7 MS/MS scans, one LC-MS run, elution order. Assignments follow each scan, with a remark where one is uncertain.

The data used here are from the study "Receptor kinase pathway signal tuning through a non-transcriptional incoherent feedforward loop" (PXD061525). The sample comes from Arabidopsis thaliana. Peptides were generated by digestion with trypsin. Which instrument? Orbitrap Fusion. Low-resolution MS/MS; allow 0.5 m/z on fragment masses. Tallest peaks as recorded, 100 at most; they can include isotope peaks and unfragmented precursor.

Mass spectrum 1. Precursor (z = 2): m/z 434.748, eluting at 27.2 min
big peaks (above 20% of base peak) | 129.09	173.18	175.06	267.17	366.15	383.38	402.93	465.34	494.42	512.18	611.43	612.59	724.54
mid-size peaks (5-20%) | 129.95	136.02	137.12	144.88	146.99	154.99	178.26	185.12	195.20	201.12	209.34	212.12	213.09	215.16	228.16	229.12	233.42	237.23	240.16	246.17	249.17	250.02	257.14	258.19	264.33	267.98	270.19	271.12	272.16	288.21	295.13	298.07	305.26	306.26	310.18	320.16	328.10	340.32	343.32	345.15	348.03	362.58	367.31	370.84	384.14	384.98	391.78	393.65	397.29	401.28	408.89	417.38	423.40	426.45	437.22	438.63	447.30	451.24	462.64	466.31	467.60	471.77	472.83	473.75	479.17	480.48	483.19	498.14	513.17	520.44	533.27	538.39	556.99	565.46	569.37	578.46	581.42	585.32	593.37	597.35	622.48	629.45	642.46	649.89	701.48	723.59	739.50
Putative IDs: no peptide assigned

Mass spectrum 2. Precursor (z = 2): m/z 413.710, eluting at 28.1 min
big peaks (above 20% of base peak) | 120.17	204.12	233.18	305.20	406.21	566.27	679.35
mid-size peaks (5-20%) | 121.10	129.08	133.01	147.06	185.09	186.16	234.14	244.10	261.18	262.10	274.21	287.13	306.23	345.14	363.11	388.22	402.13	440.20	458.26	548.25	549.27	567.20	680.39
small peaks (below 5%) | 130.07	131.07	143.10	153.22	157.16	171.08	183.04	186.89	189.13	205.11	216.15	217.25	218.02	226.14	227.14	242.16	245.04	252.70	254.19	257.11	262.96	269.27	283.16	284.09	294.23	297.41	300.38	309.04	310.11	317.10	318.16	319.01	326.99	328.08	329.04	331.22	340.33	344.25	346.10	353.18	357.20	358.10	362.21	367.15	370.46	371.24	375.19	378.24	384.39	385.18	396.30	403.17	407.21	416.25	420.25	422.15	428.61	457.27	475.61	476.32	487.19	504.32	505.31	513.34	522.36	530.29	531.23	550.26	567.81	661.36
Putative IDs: not identified

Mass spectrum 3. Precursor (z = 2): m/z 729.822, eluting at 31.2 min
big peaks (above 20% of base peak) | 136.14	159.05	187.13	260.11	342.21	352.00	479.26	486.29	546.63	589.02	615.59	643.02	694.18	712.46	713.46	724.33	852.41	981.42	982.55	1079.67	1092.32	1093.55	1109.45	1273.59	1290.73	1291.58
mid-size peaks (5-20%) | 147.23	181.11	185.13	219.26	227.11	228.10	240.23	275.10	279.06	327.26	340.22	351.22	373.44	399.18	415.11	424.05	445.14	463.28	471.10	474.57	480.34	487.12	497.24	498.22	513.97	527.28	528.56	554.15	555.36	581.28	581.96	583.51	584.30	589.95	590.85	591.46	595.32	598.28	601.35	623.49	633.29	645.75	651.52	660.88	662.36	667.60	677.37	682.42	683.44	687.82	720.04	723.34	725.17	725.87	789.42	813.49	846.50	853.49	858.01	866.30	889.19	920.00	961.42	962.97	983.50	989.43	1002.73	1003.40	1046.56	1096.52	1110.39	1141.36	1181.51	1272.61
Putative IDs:
  SVYQEEDEQGFK [85%]
  something else [15%]
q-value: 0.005
Fragment matches: [(147.23, "y1"), (351.22, "y3"), (479.26, "y4"), (723.34, "y6"), (852.41, "y7"), (981.42, "y8"), (1109.45, "y9"), (555.36, "y9(2+)"), (1272.61, "y10"), (187.13, "b2"), (159.05, "a2"), (136.14, "Y immonium"), (853.49, "y7 M+1"), (982.55, "y8 M+1"), (1110.39, "y9 M+1")]

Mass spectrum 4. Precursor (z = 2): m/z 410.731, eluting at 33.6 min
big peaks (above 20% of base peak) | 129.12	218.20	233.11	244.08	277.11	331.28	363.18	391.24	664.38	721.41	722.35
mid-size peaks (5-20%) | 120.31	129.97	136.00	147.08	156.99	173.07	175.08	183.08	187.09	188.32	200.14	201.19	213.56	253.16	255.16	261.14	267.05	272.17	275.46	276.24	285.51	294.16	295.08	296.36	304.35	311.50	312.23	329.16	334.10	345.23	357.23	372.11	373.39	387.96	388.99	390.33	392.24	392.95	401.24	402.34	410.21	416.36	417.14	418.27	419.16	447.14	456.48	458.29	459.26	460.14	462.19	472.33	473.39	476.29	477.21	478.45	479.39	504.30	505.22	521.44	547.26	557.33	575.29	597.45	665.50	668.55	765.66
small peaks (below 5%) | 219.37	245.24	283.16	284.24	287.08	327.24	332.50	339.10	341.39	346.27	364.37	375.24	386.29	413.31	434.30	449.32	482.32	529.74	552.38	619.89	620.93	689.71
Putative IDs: no confident match

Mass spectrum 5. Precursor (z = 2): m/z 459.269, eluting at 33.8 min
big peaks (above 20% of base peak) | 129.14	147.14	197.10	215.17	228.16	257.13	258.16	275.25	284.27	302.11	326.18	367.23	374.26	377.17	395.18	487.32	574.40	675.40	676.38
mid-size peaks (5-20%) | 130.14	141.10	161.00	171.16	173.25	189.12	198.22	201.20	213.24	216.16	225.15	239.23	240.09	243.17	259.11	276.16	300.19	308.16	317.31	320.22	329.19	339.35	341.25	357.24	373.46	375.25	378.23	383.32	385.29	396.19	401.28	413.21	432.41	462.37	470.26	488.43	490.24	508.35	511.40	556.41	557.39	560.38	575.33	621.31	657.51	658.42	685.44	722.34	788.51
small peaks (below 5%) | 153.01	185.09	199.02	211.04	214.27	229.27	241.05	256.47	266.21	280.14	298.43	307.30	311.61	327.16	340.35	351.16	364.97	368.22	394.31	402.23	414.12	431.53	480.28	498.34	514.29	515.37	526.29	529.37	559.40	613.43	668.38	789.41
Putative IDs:
  ELTSLVQK [98%]
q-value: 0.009
Fragment matches: [(147.14, "y1"), (275.25, "y2"), (374.26, "y3"), (487.32, "y4"), (574.40, "y5"), (675.40, "y6"), (788.51, "y7"), (395.18, "y7(2+)"), (243.17, "b2"), (129.14, "y1-H2O"), (257.13, "y2-H2O"), (258.16, "y2-NH3"), (357.24, "y3-NH3"), (556.41, "y5-H2O"), (557.39, "y5-NH3"), (657.51, "y6-H2O"), (658.42, "y6-NH3"), (225.15, "b2-H2O"), (326.18, "b3-H2O"), (413.21, "b4-H2O"), (526.29, "b5-H2O"), (215.17, "a2"), (375.25, "y3 M+1"), (488.43, "y4 M+1"), (575.33, "y5 M+1"), (676.38, "y6 M+1"), (789.41, "y7 M+1")]

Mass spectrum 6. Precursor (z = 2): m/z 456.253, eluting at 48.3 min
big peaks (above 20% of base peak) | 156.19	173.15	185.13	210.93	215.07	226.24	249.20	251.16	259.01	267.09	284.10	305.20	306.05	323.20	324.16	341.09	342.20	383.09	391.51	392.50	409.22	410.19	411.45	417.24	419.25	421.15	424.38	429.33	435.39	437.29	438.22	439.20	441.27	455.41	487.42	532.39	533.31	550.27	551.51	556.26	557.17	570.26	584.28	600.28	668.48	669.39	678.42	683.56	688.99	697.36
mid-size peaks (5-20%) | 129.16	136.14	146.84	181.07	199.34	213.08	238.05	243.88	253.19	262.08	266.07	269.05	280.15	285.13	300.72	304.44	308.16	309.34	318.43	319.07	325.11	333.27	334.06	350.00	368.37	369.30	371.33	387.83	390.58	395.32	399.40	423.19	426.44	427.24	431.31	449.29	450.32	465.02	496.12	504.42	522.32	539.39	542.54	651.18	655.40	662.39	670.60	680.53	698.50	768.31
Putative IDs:
  EHGIIFVP [65%]
  something else [35%]
Fragment matches: [(215.07, "y2"), (267.09, "b2"), (324.16, "b3"), (437.29, "b4"), (550.27, "b5"), (697.36, "b6"), (306.05, "b3-H2O"), (698.50, "b6 M+1")]

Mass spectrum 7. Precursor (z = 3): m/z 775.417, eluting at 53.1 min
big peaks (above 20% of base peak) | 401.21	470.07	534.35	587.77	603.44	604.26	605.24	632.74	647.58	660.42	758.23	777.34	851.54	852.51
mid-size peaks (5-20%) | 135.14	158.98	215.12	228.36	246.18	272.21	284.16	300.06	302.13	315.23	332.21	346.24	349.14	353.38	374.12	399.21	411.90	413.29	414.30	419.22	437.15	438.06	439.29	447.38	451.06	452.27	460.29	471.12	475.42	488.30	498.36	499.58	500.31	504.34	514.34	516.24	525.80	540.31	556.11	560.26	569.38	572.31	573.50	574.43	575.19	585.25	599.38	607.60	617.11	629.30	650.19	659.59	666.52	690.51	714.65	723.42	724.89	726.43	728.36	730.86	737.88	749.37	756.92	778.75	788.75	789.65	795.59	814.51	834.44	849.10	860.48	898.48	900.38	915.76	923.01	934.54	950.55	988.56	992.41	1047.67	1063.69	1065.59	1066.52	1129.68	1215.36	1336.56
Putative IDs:
  ATEVVFVLEGTLDVGFLTTANK [99%]
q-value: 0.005
Fragment matches: [(332.21, "y3"), (534.35, "y5"), (851.54, "y8"), (950.55, "y9"), (1065.59, "y10"), (302.13, "b3"), (401.21, "b4"), (500.31, "b5"), (988.56, "b9"), (284.16, "b3-H2O")]